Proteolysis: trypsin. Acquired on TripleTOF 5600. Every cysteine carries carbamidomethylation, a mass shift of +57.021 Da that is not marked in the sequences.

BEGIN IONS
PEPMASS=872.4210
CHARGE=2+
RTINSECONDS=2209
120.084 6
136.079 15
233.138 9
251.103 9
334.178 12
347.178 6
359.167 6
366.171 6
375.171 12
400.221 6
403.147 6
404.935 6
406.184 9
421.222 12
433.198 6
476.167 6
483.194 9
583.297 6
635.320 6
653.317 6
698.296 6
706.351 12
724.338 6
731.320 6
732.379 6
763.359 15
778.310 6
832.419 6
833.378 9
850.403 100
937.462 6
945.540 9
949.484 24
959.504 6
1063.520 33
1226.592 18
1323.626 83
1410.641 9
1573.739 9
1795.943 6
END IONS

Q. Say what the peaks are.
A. 136.079 (immonium Y); 251.103 (YS internal); 334.178 (b3); 375.171 (PYN internal); 635.320 (y7); 653.317 (y14-H2O^2); 706.351 (y8); 763.359 (y9); 833.378 (y10-NH3); 850.403 (y10); 949.484 (y11); 1063.520 (y12); 1226.592 (y13); 1323.626 (y14); 1410.641 (y15); 1573.739 (y16)

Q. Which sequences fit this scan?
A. GLYSPYNVSGAASASGSR, 99%

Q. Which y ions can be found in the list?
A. y7, y8, y9, y10, y11, y12, y13, y14, y15 and y16.

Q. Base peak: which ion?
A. The signal at m/z 850.403 is annotated y10: the last 10 residues (SGAASASGSR), charge 1+.

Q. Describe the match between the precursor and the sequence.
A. Calculated m/z: 872.4185; error: +2.9 ppm.